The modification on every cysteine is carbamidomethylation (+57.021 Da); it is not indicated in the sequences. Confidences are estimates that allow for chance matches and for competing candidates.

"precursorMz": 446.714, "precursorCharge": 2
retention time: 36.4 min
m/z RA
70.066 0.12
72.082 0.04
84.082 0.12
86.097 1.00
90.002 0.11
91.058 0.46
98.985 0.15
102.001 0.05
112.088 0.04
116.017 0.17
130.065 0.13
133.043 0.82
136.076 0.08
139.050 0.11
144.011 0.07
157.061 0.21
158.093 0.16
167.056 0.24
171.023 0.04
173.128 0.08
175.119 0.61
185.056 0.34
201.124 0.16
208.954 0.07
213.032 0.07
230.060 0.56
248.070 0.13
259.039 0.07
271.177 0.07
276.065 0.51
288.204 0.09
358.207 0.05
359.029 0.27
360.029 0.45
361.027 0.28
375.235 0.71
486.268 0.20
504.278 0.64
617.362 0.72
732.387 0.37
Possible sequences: {"CDLESIR": 0.99}
Elemental formula: C35H61N11O14S
Bond coverage: 6 of 6
Ion assignments: 86.097 imm L/I | 112.088 imm R-NH3 | 133.043 a1 | 158.093 y1-NH3 | 173.128 int SI-CO | 175.119 y1 | 201.124 int SI | 248.070 a2 | 271.177 y2-NH3 | 276.065 b2 | 288.204 y2 | 358.207 y3-NH3 | 375.235 y3 | 486.268 y4-H2O | 504.278 y4 | 617.362 y5 | 732.387 y6

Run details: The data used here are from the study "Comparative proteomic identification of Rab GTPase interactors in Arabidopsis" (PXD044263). Sample organism: Arabidopsis thaliana. The sample: strain: Col-0; material: roots; treatment: naphthyl acetic acid; dose: 5 µM; time: 3 days after treatment (17 days growth); medium: 0.3x Murashige and Skoog, 1% sucrose, liquid; extract: anti-GFP co-immunoprecipitation of crosslinked microsomes. Digestion: trypsin. The mass spectrometer was Q Exactive.